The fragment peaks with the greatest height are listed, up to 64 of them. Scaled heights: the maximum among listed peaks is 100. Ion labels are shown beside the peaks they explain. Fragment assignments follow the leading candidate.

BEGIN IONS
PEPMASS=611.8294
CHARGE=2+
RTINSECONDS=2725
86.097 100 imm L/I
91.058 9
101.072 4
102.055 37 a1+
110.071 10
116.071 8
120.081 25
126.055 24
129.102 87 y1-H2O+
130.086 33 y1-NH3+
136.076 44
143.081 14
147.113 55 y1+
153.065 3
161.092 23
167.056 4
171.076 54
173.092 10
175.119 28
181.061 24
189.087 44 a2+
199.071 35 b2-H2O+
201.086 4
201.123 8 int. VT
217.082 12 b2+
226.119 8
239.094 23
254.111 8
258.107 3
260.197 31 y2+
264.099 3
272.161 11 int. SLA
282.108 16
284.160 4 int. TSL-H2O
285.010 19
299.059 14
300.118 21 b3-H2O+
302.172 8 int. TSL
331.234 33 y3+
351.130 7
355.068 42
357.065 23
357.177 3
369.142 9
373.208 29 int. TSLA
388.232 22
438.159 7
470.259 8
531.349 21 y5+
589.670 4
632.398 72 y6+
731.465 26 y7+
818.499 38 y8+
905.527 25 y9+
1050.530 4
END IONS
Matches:
1. ESTSSVTSLAIK 99%
Modified residues: none
Formula: C51H91N13O21
Monoisotopic mass: 1221.6452 Da
Precursor error: -0.8 ppm
Residues whose order the peaks leave open: E1-S2, S8-L9

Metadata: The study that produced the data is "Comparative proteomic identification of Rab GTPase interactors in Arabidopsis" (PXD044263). The sample material stems from Arabidopsis thaliana. Sample conditions: strain: Col-0; material: roots; treatment: naphthyl acetic acid; dose: 5 µM; time: 3 days after treatment (17 days growth); medium: 0.3x Murashige and Skoog, 1% sucrose, liquid; extract: anti-GFP co-immunoprecipitation of crosslinked microsomes. The sample was digested using trypsin. Instrument of acquisition: Q Exactive.